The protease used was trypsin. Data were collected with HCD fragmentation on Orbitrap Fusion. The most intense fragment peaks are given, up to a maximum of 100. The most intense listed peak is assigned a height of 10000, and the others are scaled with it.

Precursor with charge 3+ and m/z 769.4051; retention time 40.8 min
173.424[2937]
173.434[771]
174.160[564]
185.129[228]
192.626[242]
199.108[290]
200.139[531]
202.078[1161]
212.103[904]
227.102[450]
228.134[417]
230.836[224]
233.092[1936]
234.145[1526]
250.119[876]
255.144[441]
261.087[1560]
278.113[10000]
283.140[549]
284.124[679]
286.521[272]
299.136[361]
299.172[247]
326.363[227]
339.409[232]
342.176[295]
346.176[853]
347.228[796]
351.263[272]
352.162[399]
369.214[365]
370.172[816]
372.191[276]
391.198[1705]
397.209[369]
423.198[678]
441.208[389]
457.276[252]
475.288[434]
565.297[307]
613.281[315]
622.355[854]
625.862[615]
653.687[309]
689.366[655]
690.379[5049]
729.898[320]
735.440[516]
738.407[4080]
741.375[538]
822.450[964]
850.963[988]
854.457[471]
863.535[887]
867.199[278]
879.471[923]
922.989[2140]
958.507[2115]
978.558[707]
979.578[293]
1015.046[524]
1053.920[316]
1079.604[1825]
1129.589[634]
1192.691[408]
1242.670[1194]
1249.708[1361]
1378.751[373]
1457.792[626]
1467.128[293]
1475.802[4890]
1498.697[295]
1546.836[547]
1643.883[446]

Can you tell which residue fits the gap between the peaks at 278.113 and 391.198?
Measured gap 113.085 versus residue mass 113.084: a match to leucine or isoleucine (L/I).

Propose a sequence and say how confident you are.
YNIASGGPAPEGITDKIFQISK - 99%

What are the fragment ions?
b2 278.11
y13 1475.80
y13^2 738.41
y18^2 922.99
y19^2 958.51
y9 1079.60
b3 391.20
b2-NH3 261.09
y2 234.15
y11 1249.71
y16^2 850.96
y15^2 822.45
y17^2 879.47
internal GGP 212.10
y7 863.54
a2 250.12
y5 622.36
y3 347.23
y8 978.56
internal PEG 284.12
y13-H2O 1457.79
internal GGPA 283.14
y14 1546.84
internal NI-CO 200.14
y20^2 1015.05
y6 735.44
internal PE 227.10
y15 1643.88
y4 475.29
internal NI 228.13
y10 1192.69
y12 1378.75
internal PEGI 397.21
internal SGGP 299.14
y13-NH3^2 729.90
internal PEGITD 613.28
internal PAPEGI 565.30
internal PE-CO 199.11
y4-H2O 457.28
internal NIA 299.17
internal IA 185.13

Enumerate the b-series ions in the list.
b2 and b3.

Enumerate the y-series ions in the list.
y2, y3, y4, y5, y6, y7, y8, y9, y10, y11, y12, y13, y14, y15, y16, y17, y18, y19 and y20.

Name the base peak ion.
m/z 278.113 is due to b2, that is, the first 2 residues (YN), charge 1+.

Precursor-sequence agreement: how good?
The expected m/z is 769.4057, making the error -0.8 ppm.